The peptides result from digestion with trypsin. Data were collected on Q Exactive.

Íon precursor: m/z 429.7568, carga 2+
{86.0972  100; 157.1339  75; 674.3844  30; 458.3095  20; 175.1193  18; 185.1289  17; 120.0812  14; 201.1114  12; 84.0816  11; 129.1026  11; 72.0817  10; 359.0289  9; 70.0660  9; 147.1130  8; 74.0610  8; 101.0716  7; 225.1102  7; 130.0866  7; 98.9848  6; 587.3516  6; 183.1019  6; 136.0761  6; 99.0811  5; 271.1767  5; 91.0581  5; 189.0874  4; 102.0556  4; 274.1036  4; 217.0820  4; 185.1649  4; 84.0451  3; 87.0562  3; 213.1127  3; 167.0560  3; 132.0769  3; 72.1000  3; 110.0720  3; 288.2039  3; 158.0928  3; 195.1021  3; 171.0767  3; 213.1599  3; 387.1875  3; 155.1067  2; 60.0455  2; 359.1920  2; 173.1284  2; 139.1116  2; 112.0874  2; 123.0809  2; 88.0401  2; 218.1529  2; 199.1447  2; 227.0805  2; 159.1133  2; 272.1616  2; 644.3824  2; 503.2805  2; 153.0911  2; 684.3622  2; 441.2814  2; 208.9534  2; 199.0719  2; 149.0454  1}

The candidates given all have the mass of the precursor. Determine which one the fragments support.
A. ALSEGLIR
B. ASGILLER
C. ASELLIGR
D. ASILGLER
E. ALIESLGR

Answer: A
The counts of b and y ions that match are 7 for A, 1 for B, 2 for C, 3 for D and 3 for E.

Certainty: 98%
Assigned peaks:
mz,ion
60.0455,imm(S)
84.0451,imm(E-H2O)
86.0972,imm(L/I)
102.0556,imm(E)
112.0874,imm(R-NH3)
157.1339,a(2)
158.0928,y(1)-NH3
175.1193,y(1)
185.1289,b(2)
189.0874,int(SE-CO)
199.0719,int(SE-H2O)
217.0820,int(SE)
271.1767,y(2)-NH3
272.1616,b(3)
274.1036,int(SEG)
288.2039,y(2)
387.1875,int(LSEG)
441.2814,y(4)-NH3
458.3095,y(4)
587.3516,y(5)
674.3844,y(6)